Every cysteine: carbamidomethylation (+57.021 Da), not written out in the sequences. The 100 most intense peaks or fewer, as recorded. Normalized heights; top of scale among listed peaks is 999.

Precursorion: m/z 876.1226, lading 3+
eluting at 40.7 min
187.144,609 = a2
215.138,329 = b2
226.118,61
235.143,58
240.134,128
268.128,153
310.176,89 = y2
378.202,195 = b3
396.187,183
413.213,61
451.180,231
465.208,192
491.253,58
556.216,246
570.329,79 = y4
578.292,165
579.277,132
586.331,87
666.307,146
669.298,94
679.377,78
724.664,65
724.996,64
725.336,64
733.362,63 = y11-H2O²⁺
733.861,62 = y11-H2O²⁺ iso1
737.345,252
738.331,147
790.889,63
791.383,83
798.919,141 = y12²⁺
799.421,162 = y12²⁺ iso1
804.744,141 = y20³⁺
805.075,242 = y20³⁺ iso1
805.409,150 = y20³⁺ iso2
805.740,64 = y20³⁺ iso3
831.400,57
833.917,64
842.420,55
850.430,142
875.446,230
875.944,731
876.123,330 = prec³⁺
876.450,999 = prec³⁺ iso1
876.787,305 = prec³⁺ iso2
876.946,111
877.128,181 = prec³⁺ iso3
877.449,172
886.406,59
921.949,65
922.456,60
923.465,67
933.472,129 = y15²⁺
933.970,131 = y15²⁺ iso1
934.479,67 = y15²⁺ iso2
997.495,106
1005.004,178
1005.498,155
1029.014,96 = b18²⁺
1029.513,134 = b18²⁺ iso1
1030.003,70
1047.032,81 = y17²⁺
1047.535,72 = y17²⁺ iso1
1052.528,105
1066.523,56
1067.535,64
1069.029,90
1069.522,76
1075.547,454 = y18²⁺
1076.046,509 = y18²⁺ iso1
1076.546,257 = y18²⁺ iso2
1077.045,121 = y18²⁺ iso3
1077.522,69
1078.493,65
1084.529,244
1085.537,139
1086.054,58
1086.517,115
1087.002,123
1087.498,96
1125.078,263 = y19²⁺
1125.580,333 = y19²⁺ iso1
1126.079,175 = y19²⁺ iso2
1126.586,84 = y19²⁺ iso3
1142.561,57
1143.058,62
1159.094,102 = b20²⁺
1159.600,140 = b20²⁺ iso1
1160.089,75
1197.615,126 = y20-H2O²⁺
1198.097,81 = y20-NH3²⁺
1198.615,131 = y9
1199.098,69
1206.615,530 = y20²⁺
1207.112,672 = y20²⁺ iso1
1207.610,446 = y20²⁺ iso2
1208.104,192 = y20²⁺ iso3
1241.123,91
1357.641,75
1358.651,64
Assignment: TIYVGNLPGDIREREVEDLFYK, tentative, 50%; or TLYVGNLPGDIREREVEDLFYK, tentative, 50%
The sequence fits with Ile and with Leu.

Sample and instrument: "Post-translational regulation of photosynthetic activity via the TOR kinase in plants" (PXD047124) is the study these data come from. Species sampled: Nicotiana benthamiana. Cleavage enzyme: trypsin. Instrument: Q Exactive, HCD.